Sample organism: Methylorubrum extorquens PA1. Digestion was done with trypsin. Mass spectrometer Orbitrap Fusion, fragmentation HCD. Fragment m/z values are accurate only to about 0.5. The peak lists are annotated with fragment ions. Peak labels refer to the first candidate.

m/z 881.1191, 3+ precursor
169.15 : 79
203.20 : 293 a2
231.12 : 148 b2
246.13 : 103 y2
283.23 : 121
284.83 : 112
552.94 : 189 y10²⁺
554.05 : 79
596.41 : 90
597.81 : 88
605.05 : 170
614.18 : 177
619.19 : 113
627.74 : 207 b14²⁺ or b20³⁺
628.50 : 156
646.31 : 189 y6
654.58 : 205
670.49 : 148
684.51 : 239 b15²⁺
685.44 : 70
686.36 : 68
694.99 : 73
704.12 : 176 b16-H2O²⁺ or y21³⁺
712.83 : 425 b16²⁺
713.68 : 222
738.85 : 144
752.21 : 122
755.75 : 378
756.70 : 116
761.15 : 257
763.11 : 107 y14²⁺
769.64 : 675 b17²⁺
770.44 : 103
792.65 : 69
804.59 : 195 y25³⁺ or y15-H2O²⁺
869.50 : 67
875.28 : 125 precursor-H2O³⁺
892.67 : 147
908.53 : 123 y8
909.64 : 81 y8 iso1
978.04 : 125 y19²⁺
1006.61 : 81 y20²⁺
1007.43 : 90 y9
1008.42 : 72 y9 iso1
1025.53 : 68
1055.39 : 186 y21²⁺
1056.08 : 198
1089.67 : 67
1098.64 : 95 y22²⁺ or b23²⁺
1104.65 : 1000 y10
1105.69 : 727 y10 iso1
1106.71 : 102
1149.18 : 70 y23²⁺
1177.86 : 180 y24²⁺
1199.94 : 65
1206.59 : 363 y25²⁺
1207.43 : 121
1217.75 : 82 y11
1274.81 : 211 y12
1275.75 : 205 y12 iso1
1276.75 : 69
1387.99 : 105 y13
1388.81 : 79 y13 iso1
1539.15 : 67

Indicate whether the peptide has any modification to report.
No.

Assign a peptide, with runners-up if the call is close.
MVGGTSPGKGGSTHLGLPVFDTVAEAR
Reliability: 99%

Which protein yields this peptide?
Succinate--CoA ligase [ADP-forming] subunit alpha (sucD, A0AAX3WME1), residues 35 to 61.